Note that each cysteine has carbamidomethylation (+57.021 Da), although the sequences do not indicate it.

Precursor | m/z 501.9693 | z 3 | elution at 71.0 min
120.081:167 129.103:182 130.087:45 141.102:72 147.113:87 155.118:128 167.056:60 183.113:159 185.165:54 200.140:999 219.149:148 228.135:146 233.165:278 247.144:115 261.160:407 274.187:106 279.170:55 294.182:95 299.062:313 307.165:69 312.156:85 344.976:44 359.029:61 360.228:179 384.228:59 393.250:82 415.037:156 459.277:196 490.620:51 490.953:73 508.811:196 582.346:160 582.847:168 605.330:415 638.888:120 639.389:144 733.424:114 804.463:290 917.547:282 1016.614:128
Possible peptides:
  NILFVIAKPDVFK	near certain, 99%
Molecular formula: C74H118N16O17
Theoretical neutral mass: 1502.8861 Da
Backbone bonds with an ion: 10 of 12
From protein: NAC-alpha domain-containing protein 1 (NACAD, O15069)
Residues: 1442-1454
Precursor neutral mass: 1502.886 Da
Matched peaks: {"120.081": "imm(F)", "129.103": "y1-18", "130.087": "y1-17", "147.113": "y1", "200.140": "a2", "219.149": "internal FV-28", "228.135": "b2", "233.165": "internal LF-28", "247.144": "internal FV", "261.160": "internal LF", "294.182": "y2", "312.156": "internal PDV", "360.228": "internal LFV", "393.250": "y3", "459.277": "y8(2+)", "508.811": "y9(2+)", "582.346": "y10(2+)", "582.847": "y10(2+) isotope", "605.330": "y5", "638.888": "y11(2+)", "639.389": "y11(2+) isotope", "733.424": "y6", "804.463": "y7", "917.547": "y8", "1016.614": "y9"}

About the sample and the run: Derived from Homo sapiens. Experimental condition: run type: fraction series; material: purified dynactin complex from brain; treatment: BS3 crosslinking; dose: 1.5 mM BS3; time: 2 hours crosslinking at 4 °C; extract: strong cation exchange crosslink enrichment; fraction: SCX fractions 16-17. Proteolysis was carried out with trypsin. Acquisition instrument: Orbitrap Fusion Lumos.